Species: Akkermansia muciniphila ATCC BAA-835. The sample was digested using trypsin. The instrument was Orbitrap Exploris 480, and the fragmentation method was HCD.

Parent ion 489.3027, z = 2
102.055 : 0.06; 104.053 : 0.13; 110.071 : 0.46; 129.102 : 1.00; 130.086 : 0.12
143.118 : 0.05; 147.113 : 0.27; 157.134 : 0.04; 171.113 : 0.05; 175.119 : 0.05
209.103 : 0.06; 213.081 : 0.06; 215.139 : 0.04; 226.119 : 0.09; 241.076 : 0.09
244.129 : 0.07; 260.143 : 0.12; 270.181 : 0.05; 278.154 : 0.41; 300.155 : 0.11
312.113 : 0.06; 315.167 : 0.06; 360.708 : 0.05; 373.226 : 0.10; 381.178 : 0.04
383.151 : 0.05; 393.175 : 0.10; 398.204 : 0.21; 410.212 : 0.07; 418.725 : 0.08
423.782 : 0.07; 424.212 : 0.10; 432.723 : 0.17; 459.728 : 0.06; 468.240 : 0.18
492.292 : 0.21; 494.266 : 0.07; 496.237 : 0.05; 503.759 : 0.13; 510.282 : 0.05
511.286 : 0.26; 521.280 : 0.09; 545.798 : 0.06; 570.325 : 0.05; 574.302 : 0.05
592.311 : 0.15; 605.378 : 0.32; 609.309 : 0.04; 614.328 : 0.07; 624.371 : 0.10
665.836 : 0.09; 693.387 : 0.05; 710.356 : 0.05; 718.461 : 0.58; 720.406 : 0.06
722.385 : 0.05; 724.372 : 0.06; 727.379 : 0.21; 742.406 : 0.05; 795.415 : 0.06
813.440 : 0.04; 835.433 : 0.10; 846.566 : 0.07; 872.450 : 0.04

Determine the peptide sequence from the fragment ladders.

The precursor ion (m/z 489.3027, charge 2+) has a neutral mass of 976.591 Da.

Series: y; read from: C-terminus; start: water plus a proton (19.018):
y1 175.119: +156.101 = R
y 492.292: +317.173 = a gap that this step does not resolve
y 605.378: +113.086 = L/I
y 718.461: +113.083 = L/I
y 846.566: +128.105 = K
MH+ - last y ion: 131.03 = M

b ions in order from the N-terminus, measured from a proton (1.007):
b2 260.143: +259.136 = a mass that would fit K + M
b3 373.226: +113.083 = L/I

Putting the steps together: MKLL[gap 317.173]R. This is not a full sequence. Any L could be I.

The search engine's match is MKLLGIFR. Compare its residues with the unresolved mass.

317.173 Da is GIF, whose residues add up to 317.174.
Its calculated mass is 976.589 Da, and the precursor gives 976.591.

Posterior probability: 0.99
Annotation: [(175.12, "y1 +R"), (492.29, "y4 +GIF"), (605.38, "y5 +L"), (718.46, "y6 +L"), (846.57, "y7 +K"), (423.78, "y7^2"), (260.14, "b2 +MK"), (373.23, "b3 +L"), (104.05, "imm(M)")]